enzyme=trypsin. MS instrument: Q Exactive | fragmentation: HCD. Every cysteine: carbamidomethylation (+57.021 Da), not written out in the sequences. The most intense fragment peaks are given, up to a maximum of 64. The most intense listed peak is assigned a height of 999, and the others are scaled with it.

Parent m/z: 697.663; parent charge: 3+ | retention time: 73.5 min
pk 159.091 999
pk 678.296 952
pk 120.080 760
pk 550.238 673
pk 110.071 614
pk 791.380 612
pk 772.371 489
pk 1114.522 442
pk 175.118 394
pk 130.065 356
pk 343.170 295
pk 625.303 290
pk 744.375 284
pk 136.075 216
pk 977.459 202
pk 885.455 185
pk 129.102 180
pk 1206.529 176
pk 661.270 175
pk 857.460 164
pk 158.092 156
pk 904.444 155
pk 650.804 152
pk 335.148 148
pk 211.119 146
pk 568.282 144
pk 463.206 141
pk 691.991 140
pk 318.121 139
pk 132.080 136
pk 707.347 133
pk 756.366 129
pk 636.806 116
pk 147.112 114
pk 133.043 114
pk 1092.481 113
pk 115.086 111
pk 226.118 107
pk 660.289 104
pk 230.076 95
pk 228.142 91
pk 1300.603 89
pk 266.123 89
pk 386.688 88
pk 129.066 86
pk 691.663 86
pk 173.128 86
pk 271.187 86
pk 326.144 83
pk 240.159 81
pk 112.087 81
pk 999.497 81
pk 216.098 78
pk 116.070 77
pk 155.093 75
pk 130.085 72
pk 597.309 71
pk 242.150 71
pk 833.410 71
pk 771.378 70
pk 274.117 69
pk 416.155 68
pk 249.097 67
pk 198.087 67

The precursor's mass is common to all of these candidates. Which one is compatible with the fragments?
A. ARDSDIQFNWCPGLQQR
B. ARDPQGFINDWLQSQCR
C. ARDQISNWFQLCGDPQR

Option B: ARDPQGFINDWLQSQCR. Compare the matched b and y ions: 3 for A, 22 for B and 3 for C.

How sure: 99%
Peaks accounted for:
ion	m/z
immonium R-NH3	112.087
immonium F	120.080
immonium C(cam)	133.043
y1-NH3	158.092
immonium W	159.091
y1	175.118
int QS-H2O	198.087
b2-NH3	211.119
int QS	216.098
int PQ	226.118
b2	228.142
int ND	230.076
int LQ	242.150
y2-NH3	318.121
b3-NH3	326.144
y2	335.148
b3	343.170
b7++	386.688
int NDW	416.155
y3	463.206
y4	550.238
b5	568.282
a6	597.309
b6	625.303
b11++	650.804
y5-H2O	660.289
y5-NH3	661.270
y5	678.296
prec-H2O+++	691.663
prec-NH3+++	691.991
b12++	707.347
a7	744.375
b13++	771.378
b7	772.371
y6	791.380
a8	857.460
b8	885.455
y7	977.459
b9	999.497
y8	1092.481
b10	1114.522
y9	1206.529
b11	1300.603